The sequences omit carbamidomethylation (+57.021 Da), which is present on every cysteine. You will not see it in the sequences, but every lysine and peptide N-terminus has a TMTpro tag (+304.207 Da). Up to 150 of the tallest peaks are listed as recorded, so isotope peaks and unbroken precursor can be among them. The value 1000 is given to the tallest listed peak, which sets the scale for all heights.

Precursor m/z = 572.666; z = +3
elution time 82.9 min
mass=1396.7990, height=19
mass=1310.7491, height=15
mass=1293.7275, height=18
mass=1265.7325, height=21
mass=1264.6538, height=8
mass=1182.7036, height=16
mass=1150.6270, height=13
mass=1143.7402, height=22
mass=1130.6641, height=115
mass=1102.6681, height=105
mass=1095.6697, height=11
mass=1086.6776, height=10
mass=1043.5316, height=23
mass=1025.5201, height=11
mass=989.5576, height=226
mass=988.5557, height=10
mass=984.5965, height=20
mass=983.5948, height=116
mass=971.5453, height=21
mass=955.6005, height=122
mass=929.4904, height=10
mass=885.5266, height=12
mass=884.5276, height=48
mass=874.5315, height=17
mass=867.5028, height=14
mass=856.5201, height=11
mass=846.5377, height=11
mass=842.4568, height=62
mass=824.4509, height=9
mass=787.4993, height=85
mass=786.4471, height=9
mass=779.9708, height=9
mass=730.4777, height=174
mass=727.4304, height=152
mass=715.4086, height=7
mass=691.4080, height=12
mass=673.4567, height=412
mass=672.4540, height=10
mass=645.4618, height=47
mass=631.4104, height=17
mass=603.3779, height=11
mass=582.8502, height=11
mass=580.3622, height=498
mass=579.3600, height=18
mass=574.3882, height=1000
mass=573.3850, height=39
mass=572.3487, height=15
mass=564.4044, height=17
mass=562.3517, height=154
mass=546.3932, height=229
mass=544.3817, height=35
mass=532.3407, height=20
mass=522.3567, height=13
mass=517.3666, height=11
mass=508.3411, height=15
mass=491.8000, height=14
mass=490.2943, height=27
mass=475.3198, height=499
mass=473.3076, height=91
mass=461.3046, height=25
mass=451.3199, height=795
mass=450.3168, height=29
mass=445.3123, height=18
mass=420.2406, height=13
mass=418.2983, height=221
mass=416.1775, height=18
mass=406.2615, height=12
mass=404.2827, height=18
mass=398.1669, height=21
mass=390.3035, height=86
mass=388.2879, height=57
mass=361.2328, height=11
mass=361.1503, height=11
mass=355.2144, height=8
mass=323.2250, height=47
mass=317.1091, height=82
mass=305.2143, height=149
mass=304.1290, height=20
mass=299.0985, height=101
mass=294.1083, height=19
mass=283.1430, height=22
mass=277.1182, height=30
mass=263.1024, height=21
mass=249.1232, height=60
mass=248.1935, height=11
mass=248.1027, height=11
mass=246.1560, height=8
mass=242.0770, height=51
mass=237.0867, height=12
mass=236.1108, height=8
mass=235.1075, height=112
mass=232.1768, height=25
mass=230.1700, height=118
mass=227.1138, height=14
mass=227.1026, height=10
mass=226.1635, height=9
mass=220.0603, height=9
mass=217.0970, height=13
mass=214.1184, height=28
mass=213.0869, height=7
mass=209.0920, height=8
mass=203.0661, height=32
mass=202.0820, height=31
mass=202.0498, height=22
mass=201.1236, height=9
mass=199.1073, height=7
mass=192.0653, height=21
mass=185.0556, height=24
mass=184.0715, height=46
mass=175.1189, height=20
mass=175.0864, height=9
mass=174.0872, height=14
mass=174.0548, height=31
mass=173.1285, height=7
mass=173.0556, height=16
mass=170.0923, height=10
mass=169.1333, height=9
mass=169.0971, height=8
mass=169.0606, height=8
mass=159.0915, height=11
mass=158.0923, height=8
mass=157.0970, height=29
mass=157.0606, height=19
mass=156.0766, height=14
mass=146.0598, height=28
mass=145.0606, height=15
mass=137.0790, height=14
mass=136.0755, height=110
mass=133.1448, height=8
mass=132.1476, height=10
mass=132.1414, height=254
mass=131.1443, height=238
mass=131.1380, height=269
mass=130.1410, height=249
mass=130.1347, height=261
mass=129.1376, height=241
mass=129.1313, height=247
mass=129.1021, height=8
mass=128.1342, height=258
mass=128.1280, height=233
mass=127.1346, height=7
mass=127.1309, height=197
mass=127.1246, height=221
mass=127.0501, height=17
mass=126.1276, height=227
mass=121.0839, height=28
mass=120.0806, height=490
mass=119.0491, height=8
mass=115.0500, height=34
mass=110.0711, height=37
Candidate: IGVVGGSDFEK (prob. 99%)
Calculated monoisotopic mass: 1714.9751 Da
Intensity explained: 80%
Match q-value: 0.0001
Organism: Mus musculus
Order not fixed by the main ion series: none
Fragment matches: 115.0500 internal GG; 120.0806 imm. F; 121.0839 imm. F M+1; 126.1276 tag reporter; 127.0501 internal GS-H2O; 127.1246 tag reporter; 127.1309 tag reporter; 127.1346 tag reporter; 128.1280 tag reporter; 128.1342 tag reporter; 129.1021 internal GV-CO; 129.1313 tag reporter; 129.1376 tag reporter; 130.1347 tag reporter; 130.1410 tag reporter; 131.1380 tag reporter; 131.1443 tag reporter; 132.1414 tag reporter; 132.1476 tag reporter; 133.1448 tag reporter; 145.0606 internal GS; 157.0970 internal GV; 184.0715 internal GGS-H2O; 185.0556 internal SD-H2O; 202.0820 internal GGS; 203.0661 internal SD; 214.1184 internal VGG; 226.1635 y1++; 235.1075 internal DF-CO; 236.1108 internal DF-CO M+1; 249.1232 internal FE-CO; 263.1024 internal DF; 277.1182 internal FE; 305.2143 cleaved tag; 317.1091 internal GGSD; 355.2144 y3-H2O++; 390.3035 a1; 418.2983 b1; 451.3199 y1; 475.3198 b2; 546.3932 a3; 562.3517 y2-H2O; 574.3882 b3; 580.3622 y2; 645.4618 a4; 673.4567 b4; 727.4304 y3; 730.4777 b5; 787.4993 b6; 824.4509 y4-H2O; 842.4568 y4; 846.5377 a7; 856.5201 b7-H2O; 874.5315 b7; 929.4904 y5; 971.5453 b8-H2O; 989.5576 b8; 1025.5201 y7-H2O; 1043.5316 y7

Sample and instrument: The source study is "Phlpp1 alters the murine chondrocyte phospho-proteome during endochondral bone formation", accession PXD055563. The sample was taken from Mus musculus. Conditions of this sample: material: chondrocytes; extract: total protein (unenriched); fraction: 08. Digestion: trypsin. The mass spectrometer used for acquisition was Orbitrap Fusion Lumos.